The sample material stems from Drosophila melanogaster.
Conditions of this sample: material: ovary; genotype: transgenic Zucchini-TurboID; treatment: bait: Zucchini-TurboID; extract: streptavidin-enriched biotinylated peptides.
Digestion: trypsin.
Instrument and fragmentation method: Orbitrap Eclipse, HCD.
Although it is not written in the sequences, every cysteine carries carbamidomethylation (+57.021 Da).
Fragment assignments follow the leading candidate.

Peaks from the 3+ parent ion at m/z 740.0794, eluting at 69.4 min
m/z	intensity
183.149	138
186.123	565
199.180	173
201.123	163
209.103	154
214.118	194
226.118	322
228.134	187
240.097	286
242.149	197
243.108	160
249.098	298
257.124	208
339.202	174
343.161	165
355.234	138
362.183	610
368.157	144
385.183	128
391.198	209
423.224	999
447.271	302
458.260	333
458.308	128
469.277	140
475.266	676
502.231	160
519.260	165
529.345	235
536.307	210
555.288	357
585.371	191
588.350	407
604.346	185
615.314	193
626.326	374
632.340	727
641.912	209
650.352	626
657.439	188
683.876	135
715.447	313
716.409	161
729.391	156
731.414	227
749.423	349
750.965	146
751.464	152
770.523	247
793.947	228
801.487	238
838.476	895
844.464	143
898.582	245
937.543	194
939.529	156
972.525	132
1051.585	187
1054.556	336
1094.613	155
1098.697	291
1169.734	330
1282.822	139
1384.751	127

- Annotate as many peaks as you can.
  199.180 is a2; 343.161 is DIN internal; 355.234 is b3; 423.224 is PPID internal; 469.277 is b4; 536.307 is PPIDI internal; 555.288 is y6; 604.346 is a5; 615.314 is b5-NH3; 626.326 is y7; 632.340 is b5; 650.352 is PPIDIN internal; 729.391 is b6; 793.947 is y16++; 838.476 is y9; 937.543 is y10; 939.529 is b8; 1051.585 is y11; 1054.556 is b9

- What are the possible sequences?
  {"LLQNYPPIDINVVIAHAGSLA": "99%"}

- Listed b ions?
  b3, b4, b5, b6, b8 and b9.